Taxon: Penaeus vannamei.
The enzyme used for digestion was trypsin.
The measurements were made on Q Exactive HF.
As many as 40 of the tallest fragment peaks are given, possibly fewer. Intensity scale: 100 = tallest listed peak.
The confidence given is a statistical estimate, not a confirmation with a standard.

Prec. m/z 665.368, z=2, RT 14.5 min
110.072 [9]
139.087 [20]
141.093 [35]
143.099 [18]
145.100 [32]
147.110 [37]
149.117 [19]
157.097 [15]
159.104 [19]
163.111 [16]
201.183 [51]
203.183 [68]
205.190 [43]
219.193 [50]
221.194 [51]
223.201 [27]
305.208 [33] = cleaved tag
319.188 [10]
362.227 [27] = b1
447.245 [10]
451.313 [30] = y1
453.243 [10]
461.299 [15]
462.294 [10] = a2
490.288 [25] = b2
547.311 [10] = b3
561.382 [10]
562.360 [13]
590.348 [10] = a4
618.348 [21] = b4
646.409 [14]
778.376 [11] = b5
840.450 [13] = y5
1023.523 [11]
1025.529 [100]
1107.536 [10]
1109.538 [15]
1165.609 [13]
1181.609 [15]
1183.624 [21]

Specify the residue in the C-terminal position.
K, lysine.

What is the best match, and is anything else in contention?
(itraq8)-GQGAC(cam)TK(itraq8)
How sure: fairly high
Not ruled out: n/a